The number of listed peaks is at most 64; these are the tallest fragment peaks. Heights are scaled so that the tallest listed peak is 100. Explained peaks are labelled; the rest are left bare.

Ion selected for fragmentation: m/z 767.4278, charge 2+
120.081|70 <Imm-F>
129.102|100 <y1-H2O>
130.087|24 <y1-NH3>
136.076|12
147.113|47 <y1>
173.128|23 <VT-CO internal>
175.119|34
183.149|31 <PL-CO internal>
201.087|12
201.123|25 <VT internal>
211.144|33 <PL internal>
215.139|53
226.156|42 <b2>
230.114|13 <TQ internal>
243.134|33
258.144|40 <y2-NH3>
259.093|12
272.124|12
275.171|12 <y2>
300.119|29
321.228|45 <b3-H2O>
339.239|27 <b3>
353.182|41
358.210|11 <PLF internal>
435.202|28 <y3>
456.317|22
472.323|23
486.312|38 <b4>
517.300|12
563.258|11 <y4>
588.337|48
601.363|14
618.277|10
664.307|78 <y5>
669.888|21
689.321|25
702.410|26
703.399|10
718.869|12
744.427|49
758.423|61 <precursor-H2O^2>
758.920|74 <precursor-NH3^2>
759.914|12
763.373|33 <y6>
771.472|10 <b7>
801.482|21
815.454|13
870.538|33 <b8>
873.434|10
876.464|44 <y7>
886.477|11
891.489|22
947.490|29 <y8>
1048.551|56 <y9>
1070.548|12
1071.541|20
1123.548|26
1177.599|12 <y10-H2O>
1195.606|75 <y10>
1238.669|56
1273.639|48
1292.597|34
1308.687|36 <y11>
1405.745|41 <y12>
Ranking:
- KPLFTALVTQC[Carbamidomethyl]QK (confidence 99%)
PTMs: carbamidomethylation on C11 | Molecular formula: C69H116N18O19S | Theoretical neutral mass: 1532.8385 Da | Bond coverage: 12 of 12 | Source protein: NAD(P)H-hydrate epimerase (NAXE, Q8NCW5) | Protein positions: 148-160 | Precursor neutral mass: 1532.841 Da

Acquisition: Sample: Homo sapiens. Experimental condition: run type: fraction series; strain: Hep3B; material: cells; health: hepatocellular carcinoma; method: Q Exactive, data-dependent LC-MS/MS; fraction: fraction 20. Fragmentation was carried out by HCD.